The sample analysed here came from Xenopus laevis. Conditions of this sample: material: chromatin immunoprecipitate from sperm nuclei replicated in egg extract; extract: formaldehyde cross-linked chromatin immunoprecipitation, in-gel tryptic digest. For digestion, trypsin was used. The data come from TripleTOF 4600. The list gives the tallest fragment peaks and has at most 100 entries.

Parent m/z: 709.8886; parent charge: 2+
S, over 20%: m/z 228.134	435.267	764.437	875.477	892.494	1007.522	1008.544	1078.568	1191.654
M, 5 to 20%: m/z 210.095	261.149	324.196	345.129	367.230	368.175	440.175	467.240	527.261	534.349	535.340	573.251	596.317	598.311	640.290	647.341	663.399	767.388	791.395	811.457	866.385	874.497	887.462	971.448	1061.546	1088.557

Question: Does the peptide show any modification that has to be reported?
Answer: Negative.

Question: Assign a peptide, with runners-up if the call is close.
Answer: LNLADQTEVFLR (confidence 0.99)

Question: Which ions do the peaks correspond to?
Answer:
b2 228.134
b3-NH3 324.196
y3 435.267
y4 534.349
y10++ 596.317
y5 663.399
y6 764.437
y7-H2O 874.497
y7-NH3 875.477
y7 892.494
y8 1007.522
y9-NH3 1061.546
y9 1078.568
y10 1191.654